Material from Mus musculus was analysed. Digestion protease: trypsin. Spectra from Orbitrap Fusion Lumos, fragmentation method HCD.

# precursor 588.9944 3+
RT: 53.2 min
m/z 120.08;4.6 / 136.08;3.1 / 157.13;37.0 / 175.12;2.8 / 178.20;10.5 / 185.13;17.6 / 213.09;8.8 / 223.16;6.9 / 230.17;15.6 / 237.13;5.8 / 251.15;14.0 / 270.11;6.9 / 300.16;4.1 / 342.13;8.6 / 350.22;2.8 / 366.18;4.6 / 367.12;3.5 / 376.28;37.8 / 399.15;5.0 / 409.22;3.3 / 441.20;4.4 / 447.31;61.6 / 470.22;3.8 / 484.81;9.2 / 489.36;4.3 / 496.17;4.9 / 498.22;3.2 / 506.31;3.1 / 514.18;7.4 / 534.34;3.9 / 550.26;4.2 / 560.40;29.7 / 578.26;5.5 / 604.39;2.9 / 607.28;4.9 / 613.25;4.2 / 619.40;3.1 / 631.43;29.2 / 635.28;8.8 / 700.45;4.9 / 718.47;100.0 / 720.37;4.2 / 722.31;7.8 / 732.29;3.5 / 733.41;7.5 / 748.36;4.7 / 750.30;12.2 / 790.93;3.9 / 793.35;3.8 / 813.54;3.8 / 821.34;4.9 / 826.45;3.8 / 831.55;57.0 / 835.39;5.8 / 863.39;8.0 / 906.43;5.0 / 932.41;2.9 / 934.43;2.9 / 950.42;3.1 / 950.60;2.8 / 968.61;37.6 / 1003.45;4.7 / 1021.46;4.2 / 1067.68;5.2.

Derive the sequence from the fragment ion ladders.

Precursor m/z = 588.9944, charge = 3+, neutral mass = 1763.961 Da.

y series from the C-terminal end, starting value H2O + H+ (19.018):
y1 376.28: +357.26 = K(+229.16)
y2 447.31: +71.03 = A
y3 560.40: +113.09 = L/I
y4 631.43: +71.03 = A
y5 718.47: +87.04 = S
y6 831.55: +113.08 = L/I
y7 968.61: +137.06 = H
y8 1067.68: +99.07 = V
The last y ion falls 697.29 short of MH+, which corresponds to residues left unassigned

b-ion ladder, read starting at the N-terminus, from a single proton (1.007):
b2 185.13: +184.12 = a gap (could be A + L/I, in either order)
b3 300.16: +115.03 = D
b ion 934.43: +634.27 = residues left unassigned

Across the two ladders, b 300.16 to the complement of y 1067.68: 398.14 = residues left unassigned

The steps fix <gap 184.12>D<gap 398.14>VHLSALAK(+229.16), where a mass stands for residues that they leave open. L = Leu or Ile.

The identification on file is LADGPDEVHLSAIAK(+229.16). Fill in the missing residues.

184.12 Da is LA, whose residues add up to 184.121.
398.14 Da is GPDE, whose residues add up to 398.144.
The peptide's calculated mass is 1763.962 Da.

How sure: 0.99
Matched peaks:
m/z 376.28: y1
m/z 447.31: y2
m/z 560.40: y3
m/z 631.43: y4
m/z 718.47: y5
m/z 831.55: y6
m/z 968.61: y7
m/z 484.81: y7++
m/z 1067.68: y8
m/z 534.34: y8++
m/z 733.41: y12++
m/z 790.93: y13++
m/z 826.45: y14++
m/z 185.13: b2
m/z 300.16: b3
m/z 934.43: b9
m/z 700.45: y5-H2O
m/z 813.54: y6-H2O
m/z 950.60: y7-H2O
m/z 157.13: a2
m/z 906.43: a9
m/z 213.09: internal-PD
m/z 223.16: internal-HL-CO
m/z 237.13: internal-VH
m/z 251.15: internal-HL
m/z 270.11: internal-DGP
m/z 342.13: internal-PDE
m/z 350.22: internal-VHL
m/z 366.18: internal-EVH
m/z 399.15: internal-GPDE
m/z 409.22: internal-HLSA
m/z 441.20: internal-PDEV
m/z 578.26: internal-PDEVH
m/z 230.17: intact tag